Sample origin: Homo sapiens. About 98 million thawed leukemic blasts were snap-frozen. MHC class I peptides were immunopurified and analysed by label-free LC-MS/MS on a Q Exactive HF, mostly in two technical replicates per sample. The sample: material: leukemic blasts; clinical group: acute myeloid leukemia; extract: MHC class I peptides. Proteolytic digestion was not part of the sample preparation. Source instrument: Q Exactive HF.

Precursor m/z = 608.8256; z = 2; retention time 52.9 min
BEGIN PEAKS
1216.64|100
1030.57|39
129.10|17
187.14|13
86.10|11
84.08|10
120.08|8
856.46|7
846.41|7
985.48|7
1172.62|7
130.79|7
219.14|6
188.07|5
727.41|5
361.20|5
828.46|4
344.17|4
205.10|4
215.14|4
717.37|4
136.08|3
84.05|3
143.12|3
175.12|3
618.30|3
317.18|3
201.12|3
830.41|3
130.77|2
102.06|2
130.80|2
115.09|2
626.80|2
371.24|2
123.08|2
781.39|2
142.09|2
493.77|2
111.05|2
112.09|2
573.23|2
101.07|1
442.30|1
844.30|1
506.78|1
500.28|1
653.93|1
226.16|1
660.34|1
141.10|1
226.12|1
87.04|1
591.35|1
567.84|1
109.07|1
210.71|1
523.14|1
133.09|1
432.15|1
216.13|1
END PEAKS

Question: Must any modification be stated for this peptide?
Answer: Modifications to report: none.

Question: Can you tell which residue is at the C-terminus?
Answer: Tryptophan [W].

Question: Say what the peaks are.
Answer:
| m/z | ion |
|---|---|
| 84.05 | imm E-H2O |
| 86.10 | imm L/I |
| 101.07 | imm Q |
| 102.06 | imm E |
| 112.09 | imm R-NH3 |
| 187.14 | a2 |
| 205.10 | y1 |
| 215.14 | b2 |
| 344.17 | y2-NH3 |
| 361.20 | y2 |
| 371.24 | b3 |
| 500.28 | b4 |
| 506.78 | b8^2+ |
| 618.30 | y4 |
| 717.37 | y5 |
| 727.41 | b6 |
| 828.46 | a7 |
| 846.41 | y6 |
| 856.46 | b7 |
| 985.48 | y7-NH3 |
| 1216.64 | prec |

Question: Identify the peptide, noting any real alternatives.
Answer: TLREVQERW 0.99